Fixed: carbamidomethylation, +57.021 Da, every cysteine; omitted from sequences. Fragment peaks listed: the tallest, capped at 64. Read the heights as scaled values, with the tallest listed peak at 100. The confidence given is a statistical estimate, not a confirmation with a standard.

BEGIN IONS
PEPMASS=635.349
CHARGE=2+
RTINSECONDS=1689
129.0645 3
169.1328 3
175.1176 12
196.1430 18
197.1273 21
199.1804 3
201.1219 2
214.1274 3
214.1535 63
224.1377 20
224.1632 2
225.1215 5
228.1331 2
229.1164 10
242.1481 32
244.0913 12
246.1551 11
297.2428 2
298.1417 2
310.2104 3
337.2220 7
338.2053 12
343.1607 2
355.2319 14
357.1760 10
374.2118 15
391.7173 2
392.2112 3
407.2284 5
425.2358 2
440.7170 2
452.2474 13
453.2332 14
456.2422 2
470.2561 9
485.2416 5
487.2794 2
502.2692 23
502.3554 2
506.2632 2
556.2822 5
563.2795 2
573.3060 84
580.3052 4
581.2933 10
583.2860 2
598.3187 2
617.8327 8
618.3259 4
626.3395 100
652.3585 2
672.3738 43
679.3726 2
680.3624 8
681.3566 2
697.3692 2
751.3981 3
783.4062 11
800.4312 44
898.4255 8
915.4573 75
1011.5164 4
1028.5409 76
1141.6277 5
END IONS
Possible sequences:
  QLLDGIQQAGAR (prob. 0.98)
Mods: none
Matched intensity: 68%
Bond coverage: 8 of 11
Cleavage: one end was not made by the enzyme
Labelled peaks: {"internal AG": 129.0645, "y(1)+": 175.1176, "internal LD-CO": 201.1219, "a(2)+": 214.1535, "b(2)-H2O+": 224.1377, "b(2)-NH3+": 225.1215, "internal LD": 229.1164, "b(2)+": 242.1481, "y(2)+": 246.1551, "b(3)-H2O+": 337.2220, "b(3)-NH3+": 338.2053, "b(3)+": 355.2319, "y(4)+": 374.2118, "b(4)-H2O+": 452.2474, "b(4)-NH3+": 453.2332, "b(4)+": 470.2561, "y(5)-NH3+": 485.2416, "y(5)+": 502.2692, "y(10)-NH3++": 506.2632, "p-H2O++": 626.3395, "b(7)-NH3+": 751.3981, "y(8)-NH3+": 783.4062, "y(8)+": 800.4312, "y(9)-NH3+": 898.4255, "y(9)+": 915.4573, "y(10)-NH3+": 1011.5164, "y(10)+": 1028.5409, "y(11)+": 1141.6277}

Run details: The protease here was trypsin. Instrument and fragmentation method: Orbitrap Exploris 480, HCD.